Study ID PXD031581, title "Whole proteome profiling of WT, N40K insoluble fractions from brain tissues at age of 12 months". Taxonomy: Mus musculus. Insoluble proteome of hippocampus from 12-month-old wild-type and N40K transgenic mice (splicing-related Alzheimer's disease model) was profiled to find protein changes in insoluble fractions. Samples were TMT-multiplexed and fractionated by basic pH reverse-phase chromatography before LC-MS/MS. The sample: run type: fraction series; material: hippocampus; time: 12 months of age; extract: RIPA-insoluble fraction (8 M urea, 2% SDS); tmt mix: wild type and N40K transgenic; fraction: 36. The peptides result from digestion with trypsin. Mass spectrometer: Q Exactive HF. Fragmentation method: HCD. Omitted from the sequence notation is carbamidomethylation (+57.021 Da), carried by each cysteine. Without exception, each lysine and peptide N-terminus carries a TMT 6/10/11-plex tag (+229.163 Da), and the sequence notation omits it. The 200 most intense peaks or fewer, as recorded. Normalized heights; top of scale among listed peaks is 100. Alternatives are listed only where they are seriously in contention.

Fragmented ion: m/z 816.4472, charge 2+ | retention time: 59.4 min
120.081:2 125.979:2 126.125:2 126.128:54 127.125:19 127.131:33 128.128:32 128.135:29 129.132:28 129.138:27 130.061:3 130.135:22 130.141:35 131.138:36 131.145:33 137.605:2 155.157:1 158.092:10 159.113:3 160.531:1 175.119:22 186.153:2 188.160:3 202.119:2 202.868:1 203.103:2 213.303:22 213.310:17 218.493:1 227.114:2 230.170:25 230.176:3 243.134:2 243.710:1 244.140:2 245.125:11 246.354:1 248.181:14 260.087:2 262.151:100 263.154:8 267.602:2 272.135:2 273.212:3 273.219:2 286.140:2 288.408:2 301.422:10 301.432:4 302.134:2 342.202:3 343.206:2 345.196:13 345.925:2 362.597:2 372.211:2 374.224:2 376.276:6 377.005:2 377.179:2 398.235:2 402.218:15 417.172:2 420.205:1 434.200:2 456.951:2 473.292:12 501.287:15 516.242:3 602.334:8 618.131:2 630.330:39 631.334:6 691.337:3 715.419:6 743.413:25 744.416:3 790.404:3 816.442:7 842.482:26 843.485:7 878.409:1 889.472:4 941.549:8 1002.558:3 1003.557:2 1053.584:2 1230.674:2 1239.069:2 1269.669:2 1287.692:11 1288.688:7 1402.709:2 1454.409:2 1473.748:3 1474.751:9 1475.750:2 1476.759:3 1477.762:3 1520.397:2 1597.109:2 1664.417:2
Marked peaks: 175.119 is y_1, 262.151 is y_2, 377.179 is y_3, 434.200 is y_4, 691.337 is y_7, 790.404 is y_8, 889.472 is y_9, 1002.558 is y_10, 1230.674 is y_12, 1287.692 is y_13, 345.196 is b_1, 402.218 is b_2, 501.287 is b_3, 630.330 is b_4, 743.413 is b_5, 842.482 is b_6, 941.549 is b_7, 158.092 is y_1-NH3, 244.140 is y_2-H2O, 245.125 is y_2-NH3, 417.172 is y_4-NH3, 516.242 is y_5-NH3, 1269.669 is y_13-H2O, 374.224 is a_2, 473.292 is a_3, 602.334 is a_4, 715.419 is a_5, 816.442 is prec²⁺, 243.134 is EL internal, 260.087 is GDS internal, 286.140 is GVE internal, 342.202 is VEL internal, 230.170 is intact tag, 126.125 is reporter, 126.128 is reporter, 127.125 is reporter, 127.131 is reporter, 128.128 is reporter, 128.135 is reporter, 129.132 is reporter, 129.138 is reporter, 130.135 is reporter, 130.141 is reporter, 131.138 is reporter, 131.145 is reporter, 263.154 is y_2+i, 343.206 is VEL internal+i, 631.334 is b_4+i, 744.416 is b_5+i, 843.485 is b_6+i, 1003.557 is y_10+i, 1288.688 is y_13+i
ID: DGVELVVASVGDSR 99%
Calculated mass: 1630.8729 Da
Error: +4.3 ppm
Matched intensity: 82%
Bond coverage: 11 of 13
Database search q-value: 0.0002
Taxon: Mus musculus
Observed mass: 1630.880 Da